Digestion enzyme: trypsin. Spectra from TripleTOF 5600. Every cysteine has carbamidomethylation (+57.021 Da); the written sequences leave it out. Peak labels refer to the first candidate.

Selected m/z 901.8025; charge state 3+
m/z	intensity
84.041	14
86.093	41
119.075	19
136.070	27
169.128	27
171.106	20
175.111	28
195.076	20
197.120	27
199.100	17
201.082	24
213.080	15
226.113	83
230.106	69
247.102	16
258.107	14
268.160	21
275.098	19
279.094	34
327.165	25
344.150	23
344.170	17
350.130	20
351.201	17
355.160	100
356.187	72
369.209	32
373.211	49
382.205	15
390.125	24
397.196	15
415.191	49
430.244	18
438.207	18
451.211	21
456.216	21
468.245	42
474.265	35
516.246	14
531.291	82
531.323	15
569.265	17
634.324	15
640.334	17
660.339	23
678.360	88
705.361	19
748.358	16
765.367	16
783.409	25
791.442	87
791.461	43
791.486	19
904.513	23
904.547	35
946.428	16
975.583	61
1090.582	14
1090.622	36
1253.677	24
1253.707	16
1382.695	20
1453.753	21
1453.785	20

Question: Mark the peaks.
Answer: internal TPQ (327.165) | b3 (344.150) | internal PQE (355.160) | y3-NH3 (356.187) | b4 (415.191) | internal PQEL (468.245) | y4 (474.265) | y5 (531.291) | y6-H2O (660.339) | y6 (678.360) | b8 (783.409) | y7 (791.442) | y8 (904.513) | y10 (1090.582) | y11 (1253.677) | y12 (1382.695) | y13 (1453.753)

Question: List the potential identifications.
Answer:
  TQNAPVATPQELAEYDAIIFGTPTR (secure, 99%)

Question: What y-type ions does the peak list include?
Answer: y4, y5, y6, y7, y8, y10, y11, y12 and y13.

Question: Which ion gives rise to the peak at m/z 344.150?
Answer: m/z 344.150 is due to b3, that is, the first 3 residues (TQN), charge 1+.

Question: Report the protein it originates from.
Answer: NAD(P)H dehydrogenase (quinone) (wrbA, A0A927HSP7), residues 55 to 79; it is shared, with other genes numbering 2.